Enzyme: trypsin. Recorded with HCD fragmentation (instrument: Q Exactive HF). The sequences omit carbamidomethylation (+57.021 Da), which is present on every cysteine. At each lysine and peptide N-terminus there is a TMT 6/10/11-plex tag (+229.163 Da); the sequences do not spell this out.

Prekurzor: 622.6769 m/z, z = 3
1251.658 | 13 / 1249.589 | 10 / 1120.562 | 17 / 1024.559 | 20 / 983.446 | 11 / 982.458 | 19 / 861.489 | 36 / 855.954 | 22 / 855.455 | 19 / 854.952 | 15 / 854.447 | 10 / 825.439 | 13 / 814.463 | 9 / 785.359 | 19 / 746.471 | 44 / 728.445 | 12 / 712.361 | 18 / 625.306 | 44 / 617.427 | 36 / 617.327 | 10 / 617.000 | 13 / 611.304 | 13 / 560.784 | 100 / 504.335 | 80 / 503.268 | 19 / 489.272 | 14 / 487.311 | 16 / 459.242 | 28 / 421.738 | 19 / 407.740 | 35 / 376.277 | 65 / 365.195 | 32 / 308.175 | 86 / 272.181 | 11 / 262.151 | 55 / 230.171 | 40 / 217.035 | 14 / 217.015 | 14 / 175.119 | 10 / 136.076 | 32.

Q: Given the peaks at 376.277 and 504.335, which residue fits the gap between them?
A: Gap: 128.058 | Match: glutamine (Q) | Residue mass: 128.059

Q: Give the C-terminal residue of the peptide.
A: K, that is, lysine.

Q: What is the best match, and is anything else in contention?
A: RNDNIYDELQK
Assignment confidence: 99%

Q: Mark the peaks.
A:
376.277: y1
504.335: y2
861.489: y5
1024.559: y6
308.175: b3++
365.195: b4++
421.738: b5++
503.268: b6++
1120.562: b7
560.784: b7++
625.306: b8++
487.311: y2-NH3
728.445: y4-H2O
712.361: b4-NH3
825.439: b5-NH3
617.000: prec-NH3+++
136.076: immonium Y
230.171: tag ion

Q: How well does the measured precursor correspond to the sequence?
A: That is an error of +2.1 ppm, since the calculated m/z is 622.6756.

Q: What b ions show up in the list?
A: b3, b4, b5, b6, b7 and b8.